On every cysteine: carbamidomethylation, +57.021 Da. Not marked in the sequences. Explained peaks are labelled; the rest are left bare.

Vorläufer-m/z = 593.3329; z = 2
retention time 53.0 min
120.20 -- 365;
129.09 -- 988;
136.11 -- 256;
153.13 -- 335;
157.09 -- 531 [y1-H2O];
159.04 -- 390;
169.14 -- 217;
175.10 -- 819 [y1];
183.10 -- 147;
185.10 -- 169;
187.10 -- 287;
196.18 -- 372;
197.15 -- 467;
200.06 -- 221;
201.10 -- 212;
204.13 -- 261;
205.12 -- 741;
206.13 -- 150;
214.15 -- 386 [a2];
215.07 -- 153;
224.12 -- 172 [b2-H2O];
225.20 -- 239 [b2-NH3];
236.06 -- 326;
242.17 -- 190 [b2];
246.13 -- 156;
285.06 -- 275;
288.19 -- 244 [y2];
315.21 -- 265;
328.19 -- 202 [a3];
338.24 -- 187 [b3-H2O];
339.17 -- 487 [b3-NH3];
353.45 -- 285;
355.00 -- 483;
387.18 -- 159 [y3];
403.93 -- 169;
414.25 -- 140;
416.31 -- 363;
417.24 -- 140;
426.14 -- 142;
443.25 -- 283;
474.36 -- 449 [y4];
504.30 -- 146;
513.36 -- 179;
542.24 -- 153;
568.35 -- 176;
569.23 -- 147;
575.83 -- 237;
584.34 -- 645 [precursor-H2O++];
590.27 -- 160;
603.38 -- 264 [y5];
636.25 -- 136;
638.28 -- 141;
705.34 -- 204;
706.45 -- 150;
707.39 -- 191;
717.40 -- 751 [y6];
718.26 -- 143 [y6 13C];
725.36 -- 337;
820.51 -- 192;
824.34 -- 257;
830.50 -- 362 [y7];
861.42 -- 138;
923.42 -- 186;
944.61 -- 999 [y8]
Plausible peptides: {"QLNLNESVLR": "99%"}
Molecular formula: C50H88N16O17
Theoretical neutral mass: 1184.6513 Da
Error: -0.1 ppm
Bond coverage: 8 of 9
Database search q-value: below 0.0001
Organism: Mycolicibacterium smegmatis
Residues whose order the peaks leave open: Q1-L2

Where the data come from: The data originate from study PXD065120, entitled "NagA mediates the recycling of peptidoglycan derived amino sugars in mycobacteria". Species sampled: Mycolicibacterium smegmatis. Sample details: material: whole cells; medium: Middlebrook 7H9; time: mid-exponential phase (OD600 0.8); genotype: nagA deletion mutant. Cleaved with trypsin. Mass spectrometer used: Orbitrap Fusion. Fragment tolerance: 0.5 m/z.